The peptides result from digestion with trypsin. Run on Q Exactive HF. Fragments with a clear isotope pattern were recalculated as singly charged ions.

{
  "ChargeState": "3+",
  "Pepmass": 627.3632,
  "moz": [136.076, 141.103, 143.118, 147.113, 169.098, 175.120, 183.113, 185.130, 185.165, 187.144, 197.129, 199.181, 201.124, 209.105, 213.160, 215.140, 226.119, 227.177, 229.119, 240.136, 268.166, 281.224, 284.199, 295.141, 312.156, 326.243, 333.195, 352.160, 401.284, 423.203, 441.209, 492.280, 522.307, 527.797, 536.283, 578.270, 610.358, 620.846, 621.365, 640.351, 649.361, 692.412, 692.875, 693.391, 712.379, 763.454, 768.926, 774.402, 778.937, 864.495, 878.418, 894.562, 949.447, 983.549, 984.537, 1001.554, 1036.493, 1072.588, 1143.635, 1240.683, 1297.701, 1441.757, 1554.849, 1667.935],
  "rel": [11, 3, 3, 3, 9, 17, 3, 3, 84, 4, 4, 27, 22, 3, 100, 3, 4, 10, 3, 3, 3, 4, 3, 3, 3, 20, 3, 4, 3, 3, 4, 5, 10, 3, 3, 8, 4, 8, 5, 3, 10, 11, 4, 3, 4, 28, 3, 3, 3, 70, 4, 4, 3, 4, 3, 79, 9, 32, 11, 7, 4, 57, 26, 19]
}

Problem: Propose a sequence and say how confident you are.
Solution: IVIIGSGPAAHTAAVYLAR (prob. 99%)

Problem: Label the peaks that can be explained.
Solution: 136.076 immonium Y, 141.103 int. PA-CO, 169.098 int. PA, 175.120 y1, 185.130 int. LA, 185.165 a2, 199.181 int. II-CO, 209.105 int. AH, 213.160 b2, 226.119 int. GPA, 227.177 int. II, 240.136 int. PAA, 284.199 int. IIG, 326.243 b3, 492.280 y9-H2O 2+, 522.307 y4, 527.797 y10-H2O 2+, 620.846 y12 2+, 621.365 y5, 640.351 y13-H2O 2+, 649.361 y13 2+, 692.412 y6, 692.875 y14 2+, 712.379 y15-H2O 2+, 763.454 y7, 768.926 y16-H2O 2+, 864.495 y8, 983.549 y9-H2O, 984.537 y9-NH3, 1001.554 y9, 1072.588 y10, 1143.635 y11, 1240.683 y12, 1297.701 y13, 1441.757 y15, 1554.849 y16, 1667.935 y17

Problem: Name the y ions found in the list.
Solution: y1, y4, y5, y6, y7, y8, y9, y10, y11, y12, y13, y14, y15, y16 and y17.

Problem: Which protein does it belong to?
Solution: Thioredoxin reductase (BJF96_g856, A0A2J8EZ65), residues 5 to 23.

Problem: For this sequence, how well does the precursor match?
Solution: We calculate m/z 627.3633, so the error is -0.1 ppm.